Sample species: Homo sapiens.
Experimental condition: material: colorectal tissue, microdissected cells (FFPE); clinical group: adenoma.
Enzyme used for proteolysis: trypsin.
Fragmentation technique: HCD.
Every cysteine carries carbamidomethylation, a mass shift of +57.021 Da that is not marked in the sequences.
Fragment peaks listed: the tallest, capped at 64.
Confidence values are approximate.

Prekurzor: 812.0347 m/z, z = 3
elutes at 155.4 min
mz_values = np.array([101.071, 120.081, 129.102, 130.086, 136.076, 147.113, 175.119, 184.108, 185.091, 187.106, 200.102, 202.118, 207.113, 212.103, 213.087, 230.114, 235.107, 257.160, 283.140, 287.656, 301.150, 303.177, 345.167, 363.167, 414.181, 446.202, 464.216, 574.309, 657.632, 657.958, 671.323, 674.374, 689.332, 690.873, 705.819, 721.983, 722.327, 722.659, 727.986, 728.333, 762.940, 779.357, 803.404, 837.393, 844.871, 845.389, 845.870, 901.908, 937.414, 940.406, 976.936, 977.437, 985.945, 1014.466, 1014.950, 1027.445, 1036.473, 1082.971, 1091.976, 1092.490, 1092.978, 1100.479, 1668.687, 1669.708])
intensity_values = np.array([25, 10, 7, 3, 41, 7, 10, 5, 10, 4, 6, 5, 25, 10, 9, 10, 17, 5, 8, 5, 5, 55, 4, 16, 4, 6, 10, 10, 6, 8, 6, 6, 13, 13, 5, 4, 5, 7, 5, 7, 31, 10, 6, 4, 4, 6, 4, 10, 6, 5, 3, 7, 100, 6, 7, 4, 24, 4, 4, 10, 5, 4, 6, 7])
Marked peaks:
175.119,y1
303.177,y2
574.309,y4
287.656,y4 2+
689.332,y5
345.167,y5 2+
705.819,y11 2+
779.357,y12 2+
844.871,y13 2+
901.908,y14 2+
937.414,y15 2+
985.945,y16 2+
1036.473,y17 2+
1100.479,y18 2+
235.107,b2
363.167,b3
464.216,b4
671.323,y5-H2O
976.936,y16-H2O 2+
977.437,y16-NH3 2+
1027.445,y17-H2O 2+
1091.976,y18-NH3 2+
446.202,b4-H2O
728.333,b7-H2O
207.113,a2
200.102,internal AQ
202.118,internal QT-CO
212.103,internal QT-H2O
230.114,internal QT
283.140,internal PAN
301.150,internal AQT
414.181,internal PANM
101.071,Imm-Q
120.081,Imm-F
136.076,Imm-Y
Proposed sequence: YAQTPANMFYIVACDN[+0.9840]RDQR, secure
Elemental formula: C104H156N30O34S2
Monoisotopic mass: 2433.0842 Da
Error: -0.8 ppm
Cleavages seen: 12 of 19
Protein match: Non-secretory ribonuclease (RNASE2, P10153)
Protein positions: 125-144
Measured neutral mass: 2433.082 Da